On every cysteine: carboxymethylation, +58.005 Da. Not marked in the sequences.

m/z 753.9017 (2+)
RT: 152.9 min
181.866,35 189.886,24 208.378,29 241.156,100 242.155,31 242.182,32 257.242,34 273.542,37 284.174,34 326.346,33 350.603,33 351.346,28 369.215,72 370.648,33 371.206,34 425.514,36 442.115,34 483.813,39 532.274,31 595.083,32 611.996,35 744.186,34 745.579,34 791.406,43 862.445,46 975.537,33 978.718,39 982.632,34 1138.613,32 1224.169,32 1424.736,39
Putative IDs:
  [Formyl]-VIQYLAYVASSHK (0.80)
Fragment assignments:
ion	m/z
y2	284.174
y3	371.206
y7	791.406
y8	862.445
y9	975.537
b2	241.156
b3	369.215
b4	532.274

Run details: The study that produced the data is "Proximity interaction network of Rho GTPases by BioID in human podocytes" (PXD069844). Species: Homo sapiens. Experimental condition: material: immortalized podocytes, streptavidin pulldown; treatment: BioID bait Cdc42; genotype: nucleotide-free mutant. Digest: trypsin. Data were collected on Orbitrap Fusion.